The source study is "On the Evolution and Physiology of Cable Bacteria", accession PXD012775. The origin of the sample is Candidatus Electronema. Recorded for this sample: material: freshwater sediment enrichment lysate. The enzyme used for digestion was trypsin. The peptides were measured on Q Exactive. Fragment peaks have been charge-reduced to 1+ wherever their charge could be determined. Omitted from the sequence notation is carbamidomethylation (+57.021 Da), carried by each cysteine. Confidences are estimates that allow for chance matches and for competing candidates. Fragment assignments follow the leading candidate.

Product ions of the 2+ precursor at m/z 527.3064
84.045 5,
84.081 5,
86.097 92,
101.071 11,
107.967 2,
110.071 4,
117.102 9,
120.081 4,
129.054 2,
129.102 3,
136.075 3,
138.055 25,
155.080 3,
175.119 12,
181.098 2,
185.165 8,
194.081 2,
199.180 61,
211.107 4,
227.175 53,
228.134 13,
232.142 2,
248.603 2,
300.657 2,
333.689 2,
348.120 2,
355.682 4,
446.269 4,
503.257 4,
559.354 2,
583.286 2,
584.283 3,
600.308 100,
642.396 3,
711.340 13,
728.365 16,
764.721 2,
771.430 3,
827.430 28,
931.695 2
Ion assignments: 175.12 -> y1 | 503.26 -> y4 | 600.31 -> y5 | 300.66 -> y5^2 | 728.37 -> y6 | 827.43 -> y7 | 227.18 -> b2 | 583.29 -> y5-NH3 | 711.34 -> y6-NH3 | 355.68 -> y6-H2O^2 | 199.18 -> a2 | 228.13 -> internal-VQ | 84.05 -> immonium E-H2O | 86.10 -> immonium L/I | 101.07 -> immonium Q
Candidate: ILVQPAQER
Match confidence: 99%
Mods: none | Monoisotopic mass: 1052.5978 Da | Error: +0.4 ppm | Backbone bonds with an ion: 5 of 8 | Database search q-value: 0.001 | Source protein: Peptidoglycan binding domain-containing protein (CDV28_10443, A0A521G3U6) | Precursor neutral mass: 1052.598 Da